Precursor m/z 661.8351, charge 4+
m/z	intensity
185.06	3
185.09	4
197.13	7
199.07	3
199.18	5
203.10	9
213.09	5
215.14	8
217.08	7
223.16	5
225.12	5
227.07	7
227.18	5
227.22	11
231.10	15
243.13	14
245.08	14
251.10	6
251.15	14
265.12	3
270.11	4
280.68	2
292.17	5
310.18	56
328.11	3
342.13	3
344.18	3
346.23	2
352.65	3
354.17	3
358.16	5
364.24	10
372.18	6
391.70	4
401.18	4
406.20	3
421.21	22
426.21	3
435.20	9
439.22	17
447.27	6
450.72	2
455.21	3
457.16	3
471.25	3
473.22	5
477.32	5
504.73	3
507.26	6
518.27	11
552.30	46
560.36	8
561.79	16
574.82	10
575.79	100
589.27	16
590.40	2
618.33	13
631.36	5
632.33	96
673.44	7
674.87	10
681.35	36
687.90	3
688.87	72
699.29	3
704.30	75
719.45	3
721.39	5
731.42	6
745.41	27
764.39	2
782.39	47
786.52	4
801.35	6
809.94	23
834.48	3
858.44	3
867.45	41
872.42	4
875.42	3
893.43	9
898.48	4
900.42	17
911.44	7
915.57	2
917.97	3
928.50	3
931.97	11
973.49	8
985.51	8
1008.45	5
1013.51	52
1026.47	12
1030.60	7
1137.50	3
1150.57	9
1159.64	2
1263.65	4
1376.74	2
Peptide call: DYRPGDPVLHLLLEDETELEYK - 99%
Mods: none
Formula: C119H182N28O40
Calculated mass: 2643.3068 Da
Precursor error: +1.7 ppm
Matched intensity: 87%
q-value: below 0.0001
Taxon: Danio rerio
Measured neutral mass: 2643.311 Da
Marked peaks: 185.09 int(DP-28), 197.13 int(PV), 199.18 int(LL-28), 203.10 int(ET-28), 213.09 int(DP), 215.14 int(LE-28), 217.08 int(ED-28), 223.16 int(LH-28), 225.12 int(LE-18), 227.07 int(ED-18), 227.18 int(LL), 231.10 int(ET), 243.13 int(LE), 245.08 int(ED), 251.10 a2, 251.15 int(LH), 270.11 int(PGD), 292.17 y2-18, 310.18 y2, 344.18 int(TEL), 352.65 b6^2, 354.17 int(ELE-18), 358.16 int(LED), 364.24 int(LHL), 372.18 int(ELE), 391.70 y6^2, 401.18 b7^2, 406.20 int(LEY), 421.21 y3-18, 426.21 int(RPGD), 435.20 b3, 439.22 y3, 447.27 int(PVLH), 450.72 b8^2, 471.25 int(LLED), 473.22 int(ETEL), 477.32 int(LHLL), 504.73 y8-18^2, 507.26 b9^2, 552.30 y4, 560.36 int(PVLHL), 575.79 b10^2, 589.27 b5, 632.33 b11^2, 673.44 int(PVLHLL), 681.35 y5, 688.87 b12^2, 704.30 b6, 745.41 b13^2, 764.39 y6-18, 782.39 y6, 801.35 b7, 809.94 b14^2, 858.44 b15-18^2, 867.45 b15^2, 893.43 y7-18, 900.42 b8, 911.44 y7, 931.97 b16^2, 973.49 b17-18^2, 985.51 a9, 1008.45 y8-18, 1013.51 b9, 1026.47 y8, 1137.50 y9-18, 1150.57 b10, 1263.65 b11, 1376.74 b12

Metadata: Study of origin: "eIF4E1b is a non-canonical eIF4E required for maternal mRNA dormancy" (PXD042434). Sample from Danio rerio. The digest was prepared with trypsin. Fragmentation mode: HCD.